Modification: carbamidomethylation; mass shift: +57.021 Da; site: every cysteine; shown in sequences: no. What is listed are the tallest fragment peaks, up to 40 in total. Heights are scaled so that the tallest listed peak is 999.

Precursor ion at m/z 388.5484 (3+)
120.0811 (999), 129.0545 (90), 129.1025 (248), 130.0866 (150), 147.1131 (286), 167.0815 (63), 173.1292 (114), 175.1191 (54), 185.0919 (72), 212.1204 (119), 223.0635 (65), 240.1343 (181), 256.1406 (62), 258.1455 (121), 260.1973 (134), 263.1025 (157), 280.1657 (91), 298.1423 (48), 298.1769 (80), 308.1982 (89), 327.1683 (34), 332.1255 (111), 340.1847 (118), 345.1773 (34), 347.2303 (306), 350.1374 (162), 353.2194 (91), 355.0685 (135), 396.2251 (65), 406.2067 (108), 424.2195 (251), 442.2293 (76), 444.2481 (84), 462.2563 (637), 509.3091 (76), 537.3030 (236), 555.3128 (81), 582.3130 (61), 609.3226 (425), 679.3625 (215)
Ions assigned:
y1 +K	147.11
y2 +I	260.20
y3 +S	347.23
y4 +D	462.26
y5 +F	609.32
b2 +EK	258.15
b4 +PS	442.23
b5 +L	555.31
y1-H2O	129.10
y1-NH3	130.09
y4-H2O	444.25
b2-H2O	240.13
b4-H2O	424.22
b5-H2O	537.30
PS-H2O internal	167.08
PS internal	185.09
FD internal	263.10
PSL-H2O internal	280.17
PSL internal	298.18
FDS-H2O internal	332.13
FDS internal	350.14
F immonium	120.08
Likeliest peptide: EKPSLFDSIK
Est. probability: 99%
Could also be: nothing close
Formula: C53H86N12O17; Theoretical neutral mass: 1162.6234 Da; Precursor error: -0.0 ppm; Intensity explained: 76%; Cleavages seen: 7 of 9; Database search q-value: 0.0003; Precursor neutral mass: 1162.623 Da; Residues the ladder does not order: E1-K2, P3-S4

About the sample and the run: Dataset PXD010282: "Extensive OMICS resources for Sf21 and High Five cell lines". The study covers Spodoptera frugiperda and Trichoplusia ni. Proteins were proteolysed with trypsin. Note that fragments of known charge are reported as if singly charged.